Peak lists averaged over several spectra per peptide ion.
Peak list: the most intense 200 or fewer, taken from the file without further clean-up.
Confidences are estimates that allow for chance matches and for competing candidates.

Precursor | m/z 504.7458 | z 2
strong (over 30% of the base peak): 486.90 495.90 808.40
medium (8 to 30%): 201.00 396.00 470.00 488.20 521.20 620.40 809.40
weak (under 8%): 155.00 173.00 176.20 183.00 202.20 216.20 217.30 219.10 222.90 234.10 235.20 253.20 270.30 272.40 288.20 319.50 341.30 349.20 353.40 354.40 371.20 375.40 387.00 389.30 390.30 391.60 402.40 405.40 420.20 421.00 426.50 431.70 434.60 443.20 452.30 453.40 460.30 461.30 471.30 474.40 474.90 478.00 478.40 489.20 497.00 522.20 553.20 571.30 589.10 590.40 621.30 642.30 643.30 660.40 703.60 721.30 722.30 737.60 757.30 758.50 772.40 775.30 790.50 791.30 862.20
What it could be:
  AESTVTADSK - very high
Modified residues: none
Calculated monoisotopic mass: 1007.4771 Da
Explained intensity: 62%
Backbone bonds with an ion: 7 of 9
Protein: Alpha-ketoglutarate permease (kgtP, P0AEX3)
Organism: Escherichia coli
Identified fragments: 234.10 -> y2, 349.20 -> y3, 420.20 -> y4, 521.20 -> y5, 620.40 -> y6, 721.30 -> y7, 808.40 -> y8, 201.00 -> b2, 288.20 -> b3, 488.20 -> b5, 660.40 -> b7, 775.30 -> b8, 371.20 -> b4-H2O, 571.30 -> b6-H2O, 642.30 -> b7-H2O, 757.30 -> b8-H2O, 173.00 -> a2, 495.90 -> precursor-H2O++, 489.20 -> b5 isotope, 522.20 -> y5 isotope, 621.30 -> y6 isotope, 643.30 -> b7-H2O isotope, 722.30 -> y7 isotope, 809.40 -> y8 isotope

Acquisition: Sample source (organism): Escherichia coli. Precursor fragmentation: CID. Low-resolution MS/MS; allow 0.5 m/z on fragment masses.